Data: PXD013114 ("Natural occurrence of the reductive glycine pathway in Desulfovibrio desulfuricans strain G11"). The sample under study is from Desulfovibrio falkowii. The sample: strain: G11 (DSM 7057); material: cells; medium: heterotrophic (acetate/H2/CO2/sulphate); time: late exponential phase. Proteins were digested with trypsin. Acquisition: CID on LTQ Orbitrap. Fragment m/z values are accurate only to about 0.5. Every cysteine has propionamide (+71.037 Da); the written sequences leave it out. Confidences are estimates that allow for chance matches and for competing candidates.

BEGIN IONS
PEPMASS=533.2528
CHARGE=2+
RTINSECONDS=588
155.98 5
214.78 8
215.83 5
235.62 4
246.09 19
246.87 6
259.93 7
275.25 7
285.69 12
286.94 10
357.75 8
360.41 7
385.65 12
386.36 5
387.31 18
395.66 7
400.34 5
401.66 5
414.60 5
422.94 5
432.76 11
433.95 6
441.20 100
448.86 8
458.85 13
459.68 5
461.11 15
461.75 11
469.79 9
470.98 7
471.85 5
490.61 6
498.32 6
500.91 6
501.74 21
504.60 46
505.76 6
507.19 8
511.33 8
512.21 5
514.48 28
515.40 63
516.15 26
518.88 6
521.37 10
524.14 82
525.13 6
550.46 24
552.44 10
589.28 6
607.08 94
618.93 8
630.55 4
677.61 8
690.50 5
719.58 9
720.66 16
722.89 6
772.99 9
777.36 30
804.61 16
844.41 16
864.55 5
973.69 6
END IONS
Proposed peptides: {"GSGSGLGCTAGK": "near certain"}
Molecular formula: C41H72N14O17S | Theoretical neutral mass: 1064.4921 Da | Precursor mass error: -0.9 ppm | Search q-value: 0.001 | Organism: Desulfovibrio falkowii
Fragment annotation: 275.25 (y3); 432.76 (y9^2+); 441.20 (b6-18); 461.11 (y10^2+); 498.32 (b7-18); 504.60 (y11^2+); 516.15 (b7); 524.14 (precursor-18^2+); 550.46 (y5); 589.28 (y6-18); 607.08 (y6); 777.36 (y8); 844.41 (b10-18); 864.55 (y9)